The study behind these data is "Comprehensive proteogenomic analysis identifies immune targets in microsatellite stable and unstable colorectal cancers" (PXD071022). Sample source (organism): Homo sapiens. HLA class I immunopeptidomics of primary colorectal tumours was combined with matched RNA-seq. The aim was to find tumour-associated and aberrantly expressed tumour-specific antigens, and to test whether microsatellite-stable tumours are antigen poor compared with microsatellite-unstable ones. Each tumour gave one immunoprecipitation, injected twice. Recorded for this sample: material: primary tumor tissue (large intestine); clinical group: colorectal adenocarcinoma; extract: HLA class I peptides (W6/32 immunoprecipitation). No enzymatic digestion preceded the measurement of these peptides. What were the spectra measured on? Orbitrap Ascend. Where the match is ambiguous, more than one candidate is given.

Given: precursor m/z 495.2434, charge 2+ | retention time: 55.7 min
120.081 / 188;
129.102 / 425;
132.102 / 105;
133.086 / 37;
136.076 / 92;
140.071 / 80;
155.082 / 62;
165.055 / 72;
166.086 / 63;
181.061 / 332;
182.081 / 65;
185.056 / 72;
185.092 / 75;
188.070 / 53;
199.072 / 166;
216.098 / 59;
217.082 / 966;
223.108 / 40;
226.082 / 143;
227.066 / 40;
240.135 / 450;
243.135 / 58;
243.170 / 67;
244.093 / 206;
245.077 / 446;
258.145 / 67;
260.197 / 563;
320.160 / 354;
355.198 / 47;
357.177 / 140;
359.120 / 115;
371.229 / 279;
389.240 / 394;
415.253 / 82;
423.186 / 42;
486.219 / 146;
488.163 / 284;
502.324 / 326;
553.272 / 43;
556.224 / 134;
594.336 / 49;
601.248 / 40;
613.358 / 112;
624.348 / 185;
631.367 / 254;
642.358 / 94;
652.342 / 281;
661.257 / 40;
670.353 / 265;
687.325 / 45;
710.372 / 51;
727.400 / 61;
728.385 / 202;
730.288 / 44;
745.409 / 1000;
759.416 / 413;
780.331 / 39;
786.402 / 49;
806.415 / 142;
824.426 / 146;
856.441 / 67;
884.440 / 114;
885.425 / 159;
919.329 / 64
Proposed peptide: DENEIEKL
Assignment confidence: high
Alternatives: nothing close
Mods: none
Precursor error: +1.0 ppm
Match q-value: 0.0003
Protein's organism: Homo sapiens
Measured neutral mass: 988.472 Da
Order not fixed by the main ion series: D1-E2
What each peak is: 132.102 is y(1) | 260.197 is y(2) | 389.240 is y(3) | 502.324 is y(4) | 631.367 is y(5) | 745.409 is y(6) | 245.077 is b(2) | 359.120 is b(3) | 488.163 is b(4) | 601.248 is b(5) | 730.288 is b(6) | 243.170 is y(2)-NH3 | 371.229 is y(3)-H2O | 613.358 is y(5)-H2O | 727.400 is y(6)-H2O | 728.385 is y(6)-NH3 | 856.441 is y(7)-H2O | 227.066 is b(2)-H2O | 217.082 is a(2) | 216.098 is internal EN-CO | 226.082 is internal EN-H2O | 240.135 is internal EK-H2O | 243.135 is internal EI | 244.093 is internal EN | 258.145 is internal EK | 357.177 is internal NEI | 486.219 is internal ENEI
Another precursor seems to contribute: ETPRSVPGF, 2+, precursor 495.26. Ions: 166.086 is y(1) | 223.108 is y(2) | 320.160 is y(3) | 670.353 is b(6) | 759.416 is y(7) | 824.426 is b(8)